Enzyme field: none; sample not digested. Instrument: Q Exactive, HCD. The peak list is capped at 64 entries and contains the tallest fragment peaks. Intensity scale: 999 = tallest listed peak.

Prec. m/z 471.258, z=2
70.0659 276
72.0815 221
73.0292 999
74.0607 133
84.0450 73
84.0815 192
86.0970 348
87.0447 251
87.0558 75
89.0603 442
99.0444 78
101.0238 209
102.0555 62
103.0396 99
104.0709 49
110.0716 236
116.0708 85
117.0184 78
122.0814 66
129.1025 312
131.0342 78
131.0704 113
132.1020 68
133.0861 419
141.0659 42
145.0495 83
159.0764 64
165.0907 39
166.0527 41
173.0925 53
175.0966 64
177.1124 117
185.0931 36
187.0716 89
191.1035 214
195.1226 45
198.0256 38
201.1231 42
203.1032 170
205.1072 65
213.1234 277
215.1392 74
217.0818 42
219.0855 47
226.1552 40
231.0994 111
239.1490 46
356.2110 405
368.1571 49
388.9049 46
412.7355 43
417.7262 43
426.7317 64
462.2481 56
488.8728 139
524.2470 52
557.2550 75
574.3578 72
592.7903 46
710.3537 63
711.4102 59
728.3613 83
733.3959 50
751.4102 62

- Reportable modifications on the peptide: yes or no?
  None.

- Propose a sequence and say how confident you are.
  TEHGVKVTA (confident, 99%)

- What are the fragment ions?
  72.0815 = Imm-V | 74.0607 = a1+ | 84.0450 = Imm-E-H2O | 84.0815 = Imm-K-NH3 | 102.0555 = Imm-E | 110.0716 = Imm-H | 173.0925 = y2-H2O+ | 191.1035 = y2+ | 201.1231 = y4-NH3++ | 203.1032 = a2+ | 231.0994 = b2+ | 356.2110 = y7++ | 368.1571 = b3+ | 417.7262 = b8-H2O++ | 426.7317 = b8++ | 462.2481 = parent-H2O++ | 524.2470 = b5+ | 574.3578 = y6+ | 711.4102 = y7+ | 733.3959 = b7-H2O+ | 751.4102 = b7+

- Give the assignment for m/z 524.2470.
  The signal at m/z 524.2470 is annotated b5+: the first 5 residues (TEHGV), charge 1+.

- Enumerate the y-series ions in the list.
  y2, y6 and y7.

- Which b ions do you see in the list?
  b2, b3, b5, b7 and b8.

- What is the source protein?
  Multifunctional protein CAD (CAD, P27708), residues 1353 to 1361.